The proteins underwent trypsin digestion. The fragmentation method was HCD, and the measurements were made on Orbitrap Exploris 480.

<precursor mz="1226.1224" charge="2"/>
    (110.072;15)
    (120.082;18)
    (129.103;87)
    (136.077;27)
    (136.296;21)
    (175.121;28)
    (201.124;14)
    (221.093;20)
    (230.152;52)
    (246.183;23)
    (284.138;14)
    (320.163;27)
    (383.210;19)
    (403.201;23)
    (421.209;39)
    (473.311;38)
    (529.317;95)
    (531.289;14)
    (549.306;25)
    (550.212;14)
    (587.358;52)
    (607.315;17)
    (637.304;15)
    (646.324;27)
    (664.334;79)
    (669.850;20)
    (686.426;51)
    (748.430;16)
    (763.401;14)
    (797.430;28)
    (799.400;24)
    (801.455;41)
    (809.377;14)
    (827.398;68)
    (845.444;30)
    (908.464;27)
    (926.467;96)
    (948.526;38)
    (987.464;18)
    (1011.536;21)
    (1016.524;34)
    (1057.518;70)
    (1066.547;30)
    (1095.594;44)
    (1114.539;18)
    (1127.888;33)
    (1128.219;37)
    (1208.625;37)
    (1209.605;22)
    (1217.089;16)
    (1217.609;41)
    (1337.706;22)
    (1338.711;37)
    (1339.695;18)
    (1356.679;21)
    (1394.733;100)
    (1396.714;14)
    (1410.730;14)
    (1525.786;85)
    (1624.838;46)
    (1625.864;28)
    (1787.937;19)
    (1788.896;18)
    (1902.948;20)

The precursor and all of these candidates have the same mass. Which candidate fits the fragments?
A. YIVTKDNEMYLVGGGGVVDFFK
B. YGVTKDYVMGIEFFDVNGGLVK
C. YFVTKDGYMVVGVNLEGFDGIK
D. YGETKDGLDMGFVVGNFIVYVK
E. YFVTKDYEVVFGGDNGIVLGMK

Candidate B. The counts of b and y ions that match are 0 for A, 24 for B, 1 for C, 2 for D and 0 for E.

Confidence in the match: confident, 99%
Annotation: {"y2": 246.183, "y5": 473.311, "y6": 587.358, "y7": 686.426, "y8": 801.455, "y9": 948.526, "y10": 1095.594, "y12": 1337.706, "y13": 1394.733, "y14": 1525.786, "y14^2+": 763.401, "y15": 1624.838, "y16": 1787.937, "y17": 1902.948, "y19^2+": 1066.547, "b2": 221.093, "b3": 320.163, "b4": 421.209, "b5": 549.306, "b6": 664.334, "b7": 827.398, "b8": 926.467, "b9": 1057.518, "b10": 1114.539, "b12": 1356.679, "y1-H2O": 129.103, "b4-H2O": 403.201, "b5-H2O": 531.289, "b6-H2O": 646.324, "b7-H2O": 809.377, "b8-H2O": 908.464, "b11-H2O": 1209.605, "a7": 799.400, "parent-NH3^2+": 1217.609, "int. VT": 201.124, "int. TK": 230.152, "immonium F": 120.082, "immonium Y": 136.077}